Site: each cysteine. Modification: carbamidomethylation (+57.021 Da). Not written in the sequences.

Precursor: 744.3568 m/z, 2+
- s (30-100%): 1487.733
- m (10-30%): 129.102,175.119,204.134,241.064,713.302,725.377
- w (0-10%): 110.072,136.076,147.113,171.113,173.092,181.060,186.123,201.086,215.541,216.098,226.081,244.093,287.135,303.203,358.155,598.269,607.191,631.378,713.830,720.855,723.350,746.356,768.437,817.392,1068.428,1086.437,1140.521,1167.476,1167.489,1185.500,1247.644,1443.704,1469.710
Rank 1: no peptide assigned
Precursor neutral mass: 1486.699 Da

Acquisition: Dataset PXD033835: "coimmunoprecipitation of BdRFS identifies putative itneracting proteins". Taxonomy: Brachypodium distachyon. Conditions of this sample: material: leaf; health: healthy; extract: co-immunoprecipitation eluate, in-gel trypsin digest. Digestion protease: trypsin. Acquisition instrument: Q Exactive HF. Processing: isotope clusters collapsed and converted to charge 1; other peaks left as measured.